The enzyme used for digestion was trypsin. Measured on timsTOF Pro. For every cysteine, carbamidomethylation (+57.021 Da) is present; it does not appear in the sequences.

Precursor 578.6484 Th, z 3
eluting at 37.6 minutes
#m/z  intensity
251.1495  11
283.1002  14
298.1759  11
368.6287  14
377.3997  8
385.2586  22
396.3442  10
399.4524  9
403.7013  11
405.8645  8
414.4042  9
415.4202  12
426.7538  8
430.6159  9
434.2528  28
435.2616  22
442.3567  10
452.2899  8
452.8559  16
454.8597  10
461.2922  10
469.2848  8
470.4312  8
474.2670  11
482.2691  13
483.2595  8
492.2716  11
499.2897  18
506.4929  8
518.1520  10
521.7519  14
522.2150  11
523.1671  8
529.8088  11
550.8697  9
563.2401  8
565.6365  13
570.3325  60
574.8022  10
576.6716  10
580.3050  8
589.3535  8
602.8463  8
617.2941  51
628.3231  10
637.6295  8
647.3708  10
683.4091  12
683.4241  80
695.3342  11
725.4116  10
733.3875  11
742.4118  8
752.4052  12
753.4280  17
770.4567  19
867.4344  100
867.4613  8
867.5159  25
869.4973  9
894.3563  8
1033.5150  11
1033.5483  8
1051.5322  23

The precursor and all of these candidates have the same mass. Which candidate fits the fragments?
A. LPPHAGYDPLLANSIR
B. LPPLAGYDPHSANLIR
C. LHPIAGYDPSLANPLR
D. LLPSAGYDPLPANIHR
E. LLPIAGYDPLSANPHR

Answer: C

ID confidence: confident
Fragment assignments:
m/z 251.1495: b2
m/z 298.1759: int PSL
m/z 385.2586: y3
m/z 434.2528: y8²⁺
m/z 461.2922: b4
m/z 482.2691: y4-NH3
m/z 483.2595: y9-NH3²⁺
m/z 499.2897: y4
m/z 570.3325: y5
m/z 589.3535: b6
m/z 617.2941: int PIAGYD
m/z 628.3231: y12-H2O²⁺
m/z 683.4241: y6
m/z 733.3875: y14-H2O²⁺
m/z 742.4118: y14²⁺
m/z 752.4052: b7
m/z 753.4280: y7-NH3
m/z 770.4567: y7
m/z 867.4344: b8
m/z 867.5159: y8
m/z 1033.5150: b10-H2O
m/z 1051.5322: b10